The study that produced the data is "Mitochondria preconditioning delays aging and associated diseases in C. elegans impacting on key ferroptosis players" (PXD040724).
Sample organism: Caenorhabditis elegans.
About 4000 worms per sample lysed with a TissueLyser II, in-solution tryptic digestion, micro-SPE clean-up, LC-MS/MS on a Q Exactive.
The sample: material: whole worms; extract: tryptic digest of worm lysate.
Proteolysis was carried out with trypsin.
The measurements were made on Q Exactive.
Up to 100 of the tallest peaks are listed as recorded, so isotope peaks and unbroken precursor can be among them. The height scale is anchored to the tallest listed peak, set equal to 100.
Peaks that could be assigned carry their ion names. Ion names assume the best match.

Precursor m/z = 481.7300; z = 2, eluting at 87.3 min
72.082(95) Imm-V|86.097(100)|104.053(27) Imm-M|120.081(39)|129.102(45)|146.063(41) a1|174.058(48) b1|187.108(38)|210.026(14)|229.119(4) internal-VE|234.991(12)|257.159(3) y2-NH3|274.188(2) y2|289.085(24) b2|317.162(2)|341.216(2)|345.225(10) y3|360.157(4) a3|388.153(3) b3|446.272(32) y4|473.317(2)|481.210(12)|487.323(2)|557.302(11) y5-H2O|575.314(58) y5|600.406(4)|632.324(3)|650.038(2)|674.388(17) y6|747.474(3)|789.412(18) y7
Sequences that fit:
1) (+42.01)-MDVETAVR (very likely)
Theoretical neutral mass: 961.4539 Da | Backbone bonds with an ion: 6 of 7 | Protein: Ubiquitin carboxyl-terminal hydrolase (usp-5, A0A8D9I6U5) | Residues: 1-8 | Residues whose order the peaks leave open: V7-R8